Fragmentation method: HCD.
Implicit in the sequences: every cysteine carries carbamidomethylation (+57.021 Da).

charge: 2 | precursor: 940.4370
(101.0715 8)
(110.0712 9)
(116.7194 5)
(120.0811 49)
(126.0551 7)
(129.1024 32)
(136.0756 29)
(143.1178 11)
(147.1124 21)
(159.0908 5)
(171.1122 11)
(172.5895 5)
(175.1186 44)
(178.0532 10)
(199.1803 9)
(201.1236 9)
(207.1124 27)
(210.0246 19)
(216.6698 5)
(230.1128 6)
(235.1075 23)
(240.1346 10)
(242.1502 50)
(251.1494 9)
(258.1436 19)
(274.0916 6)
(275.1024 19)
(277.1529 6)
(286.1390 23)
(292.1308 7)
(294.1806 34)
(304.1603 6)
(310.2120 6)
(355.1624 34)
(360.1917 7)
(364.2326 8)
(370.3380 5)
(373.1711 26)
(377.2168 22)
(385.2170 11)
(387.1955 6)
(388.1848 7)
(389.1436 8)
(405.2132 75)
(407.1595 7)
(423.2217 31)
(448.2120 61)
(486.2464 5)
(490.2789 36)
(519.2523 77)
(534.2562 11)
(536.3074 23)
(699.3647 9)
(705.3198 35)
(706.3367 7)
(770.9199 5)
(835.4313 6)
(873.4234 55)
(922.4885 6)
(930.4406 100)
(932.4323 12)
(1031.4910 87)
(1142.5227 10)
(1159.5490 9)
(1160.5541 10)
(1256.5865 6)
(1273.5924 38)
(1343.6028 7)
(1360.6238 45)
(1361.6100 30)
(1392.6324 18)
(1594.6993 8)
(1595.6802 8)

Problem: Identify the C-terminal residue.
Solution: Arginine, written R.

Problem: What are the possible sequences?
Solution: DGISFSNQTGPAWAGSER
P(correct): 99%

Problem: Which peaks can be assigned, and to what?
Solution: 175.1186: y1; 304.1603: y2; 448.2120: y4; 519.2523: y5; 873.4234: y8; 930.4406: y9; 1031.4910: y10; 1159.5490: y11; 1273.5924: y12; 1360.6238: y13; 286.1390: b3; 373.1711: b4; 1361.6100: b13; 1142.5227: y11-17; 355.1624: b4-18; 1343.6028: b13-18; 258.1436: a3; 143.1178: int. GI-28; 171.1122: int. GI; 201.1236: int. IS; 207.1124: int. SF-28; 230.1128: int. QT; 235.1075: int. SF; 405.2132: int. GISF; 101.0715: immonium Q; 120.0811: immonium F; 159.0908: immonium W; 1160.5541: y11 iso1

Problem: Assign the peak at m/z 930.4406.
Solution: The annotation at m/z 930.4406 is y9, which stands for the last 9 residues (GPAWAGSER), charge 1+.

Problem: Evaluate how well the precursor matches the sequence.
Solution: The calculated m/z is 940.4321, so the error is +5.2 ppm.

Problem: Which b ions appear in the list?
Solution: b3, b4 and b13.